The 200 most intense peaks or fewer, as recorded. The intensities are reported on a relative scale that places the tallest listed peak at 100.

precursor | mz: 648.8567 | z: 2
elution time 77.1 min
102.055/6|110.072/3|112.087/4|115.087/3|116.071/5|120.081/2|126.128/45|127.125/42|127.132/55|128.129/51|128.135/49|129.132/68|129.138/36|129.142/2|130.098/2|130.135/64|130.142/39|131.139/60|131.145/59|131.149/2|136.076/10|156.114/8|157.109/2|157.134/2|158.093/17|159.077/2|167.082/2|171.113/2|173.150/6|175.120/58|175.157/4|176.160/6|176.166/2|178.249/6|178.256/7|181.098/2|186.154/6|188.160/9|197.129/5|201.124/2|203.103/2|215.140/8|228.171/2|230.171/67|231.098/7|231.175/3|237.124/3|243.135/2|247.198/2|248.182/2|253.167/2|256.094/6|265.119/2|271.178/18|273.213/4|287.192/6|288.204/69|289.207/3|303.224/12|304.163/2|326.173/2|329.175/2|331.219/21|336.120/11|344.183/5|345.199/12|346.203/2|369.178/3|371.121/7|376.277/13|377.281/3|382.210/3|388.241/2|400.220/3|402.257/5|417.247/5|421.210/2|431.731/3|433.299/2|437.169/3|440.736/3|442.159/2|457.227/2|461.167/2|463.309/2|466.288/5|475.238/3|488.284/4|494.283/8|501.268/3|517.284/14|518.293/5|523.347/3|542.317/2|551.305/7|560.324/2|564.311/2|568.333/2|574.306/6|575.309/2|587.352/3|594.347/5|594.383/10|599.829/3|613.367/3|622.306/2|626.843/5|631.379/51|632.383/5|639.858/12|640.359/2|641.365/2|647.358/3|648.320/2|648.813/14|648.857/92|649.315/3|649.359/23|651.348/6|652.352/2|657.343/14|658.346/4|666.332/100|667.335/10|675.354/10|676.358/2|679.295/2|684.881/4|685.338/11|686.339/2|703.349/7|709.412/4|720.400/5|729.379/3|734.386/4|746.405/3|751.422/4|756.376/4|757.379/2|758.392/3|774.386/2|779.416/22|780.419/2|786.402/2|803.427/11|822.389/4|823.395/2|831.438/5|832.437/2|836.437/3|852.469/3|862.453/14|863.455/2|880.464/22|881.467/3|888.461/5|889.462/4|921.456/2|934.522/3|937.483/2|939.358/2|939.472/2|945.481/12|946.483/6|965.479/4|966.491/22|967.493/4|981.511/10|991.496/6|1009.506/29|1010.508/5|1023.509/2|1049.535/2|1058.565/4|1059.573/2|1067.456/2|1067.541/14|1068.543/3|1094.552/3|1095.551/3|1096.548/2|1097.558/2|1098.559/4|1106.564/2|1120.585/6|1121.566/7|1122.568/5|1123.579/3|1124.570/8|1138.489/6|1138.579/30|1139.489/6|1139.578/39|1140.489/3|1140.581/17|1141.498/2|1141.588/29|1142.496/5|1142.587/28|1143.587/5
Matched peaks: imm. E = 102.055, imm. R-NH3 = 112.087, reporter = 126.128, reporter = 127.125, reporter = 127.132, reporter = 128.129, reporter = 128.135, reporter = 129.132, reporter = 129.138, reporter = 129.142, reporter = 130.135, reporter = 130.142, reporter = 131.139, reporter = 131.145, reporter = 131.149, imm. Y = 136.076, y1-H2O+ = 157.109, y1-NH3+ = 158.093, y1+ = 175.120, int. IT-H2O = 197.129, int. TE-CO = 203.103, int. IT = 215.140, whole tag = 230.171, int. TE = 231.098, whole tag isotope = 231.175, int. EL = 243.135, y2-NH3+ = 271.178, y2+ = 288.204, y2+ isotope = 289.207, a1+ = 303.224, int. ITE-H2O = 326.173, b1+ = 331.219, int. YGD = 336.120, int. ITE = 344.183, y3-NH3+ = 400.220, y3+ = 417.247, a2+ = 466.288, y8-NH3++ = 475.238, b2+ = 494.283, y4-NH3+ = 501.268, b3+ = 551.305, y5-H2O+ = 613.367, y5+ = 631.379, y5+ isotope = 632.383, p++ = 648.857, p++ isotope = 649.359, b4+ = 666.332, b4+ isotope = 667.335, y6-NH3+ = 729.379, y6+ = 746.405, a5+ = 751.422, b5+ = 779.416, b5+ isotope = 780.419, y7-NH3+ = 786.402, y7+ = 803.427, a6+ = 852.469, b6-H2O+ = 862.453, b6-H2O+ isotope = 863.455, b6+ = 880.464, b6+ isotope = 881.467, y8+ = 966.491, y8+ isotope = 967.493, a7+ = 981.511, b7-H2O+ = 991.496, b7+ = 1009.506, b7+ isotope = 1010.508
Peptide call: [TMT6plex]-TYGDITELR
Assignment confidence: confident, 99%
Mods: a TMT 6/10/11-plex tag on the N-terminus
Chemical formula: C54[13C]4H94N13[15N]O19
Calculated monoisotopic mass: 1295.6924 Da
Precursor mass error: +5.0 ppm
Share of listed intensity explained: 67%
Backbone bonds with an ion: 8 of 8
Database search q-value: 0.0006
Source protein: 4Fe-4S ferredoxin iron-sulfur binding domain protein (Dhaf_3360, B8G2M8)
Location: 187-195
Measured neutral mass: 1295.699 Da
Order taken from the database: none

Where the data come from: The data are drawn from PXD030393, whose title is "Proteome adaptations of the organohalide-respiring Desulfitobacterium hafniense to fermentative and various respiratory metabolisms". Sample: Desulfitobacterium hafniense DCB-2. Sample details: strain: DCB-2; material: cells; extract: OFF-Gel peptide fraction; fraction: 01. Protease for the digest: trypsin. The mass spectrometer used was Orbitrap Fusion Lumos, with HCD as the fragmentation method.